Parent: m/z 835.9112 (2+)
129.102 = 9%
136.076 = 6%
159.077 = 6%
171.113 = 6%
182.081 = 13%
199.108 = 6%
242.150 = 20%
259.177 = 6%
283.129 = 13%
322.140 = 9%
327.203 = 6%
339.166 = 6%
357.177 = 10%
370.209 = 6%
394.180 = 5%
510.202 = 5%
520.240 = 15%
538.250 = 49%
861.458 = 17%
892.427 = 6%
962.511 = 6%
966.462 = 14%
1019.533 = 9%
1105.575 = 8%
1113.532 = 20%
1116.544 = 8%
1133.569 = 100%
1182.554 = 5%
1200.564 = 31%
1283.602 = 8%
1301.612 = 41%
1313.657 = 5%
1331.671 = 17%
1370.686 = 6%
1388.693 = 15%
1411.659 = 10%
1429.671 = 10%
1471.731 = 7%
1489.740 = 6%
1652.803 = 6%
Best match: AGIQTSFRTGNPTGTY
P(correct): 99%
PTMs: none; Molecular formula: C72H111N21O25; Calculated monoisotopic mass: 1669.8060 Da; Error: +1.1 ppm; Species: Homo sapiens
Fragment annotation:
182.081 → y1
283.129 → y2
538.250 → y5
966.462 → y9
1113.532 → y10
1200.564 → y11
1301.612 → y12
1429.671 → y13
242.150 → b3
370.209 → b4
861.458 → b8
962.511 → b9
1019.533 → b10
1133.569 → b11
1331.671 → b13
1388.693 → b14
1489.740 → b15
322.140 → y3-H2O
520.240 → y5-H2O
1182.554 → y11-H2O
1283.602 → y12-H2O
1411.659 → y13-H2O
1116.544 → b11-NH3
1313.657 → b13-H2O
1370.686 → b14-H2O
1471.731 → b15-H2O
1105.575 → a11
159.077 → int. TG
171.113 → int. GI
199.108 → int. PT
357.177 → int. PTGT
136.076 → imm Y

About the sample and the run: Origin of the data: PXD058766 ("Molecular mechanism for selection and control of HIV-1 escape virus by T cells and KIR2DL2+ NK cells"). The study's record names Homo sapiens and Human immunodeficiency virus 1. Conditions of this sample: strain: CD4.221-C*12:02; material: B lymphoblastoid cells; treatment: HIV-1 NL4-3 PolV472A infection; genotype: virus Pol V472A mutant; time: 3 days post infection; extract: HLA class I peptides (W6/32 immunoprecipitation); fraction: even fraction pool. The samples were not digested with a protease. Instrument for these spectra: Q Exactive HF.